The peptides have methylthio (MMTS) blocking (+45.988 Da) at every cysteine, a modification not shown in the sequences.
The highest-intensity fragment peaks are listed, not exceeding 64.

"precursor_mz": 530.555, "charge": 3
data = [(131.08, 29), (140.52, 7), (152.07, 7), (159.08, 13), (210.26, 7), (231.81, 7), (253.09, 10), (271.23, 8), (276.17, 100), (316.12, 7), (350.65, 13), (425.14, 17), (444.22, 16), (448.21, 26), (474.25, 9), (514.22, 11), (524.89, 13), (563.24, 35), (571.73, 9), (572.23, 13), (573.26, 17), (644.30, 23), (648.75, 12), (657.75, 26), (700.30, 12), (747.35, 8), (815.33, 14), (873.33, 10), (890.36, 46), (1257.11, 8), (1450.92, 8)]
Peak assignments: {"276.17": "y2 +TR", "448.21": "y4 +GD", "563.24": "y5 +D", "700.30": "y6 +H", "350.65": "y6(2+)", "815.33": "y7 +D", "444.22": "b4", "573.26": "b5 +E", "644.30": "b6 +A", "890.36": "b8 +MD", "514.22": "b9(2+) +H", "571.73": "b10(2+) +D", "657.75": "b12(2+) +GD", "873.33": "b8-17", "648.75": "b12-18(2+)", "131.08": "int. GT-28", "159.08": "int. GT", "253.09": "int. DH", "425.14": "int. DHDG"}
Candidate: RGTEEAMDHDGDTR [confident, 99%]
Calculated monoisotopic mass: 1588.6536 Da
Explained intensity: 81%
Bonds covered: 8 of 13
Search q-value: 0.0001
Precursor neutral mass: 1588.643 Da

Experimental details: The material is from Marchantia polymorpha. Digestion: trypsin. The spectra come from Orbitrap Exploris 480, and fragmentation was by HCD.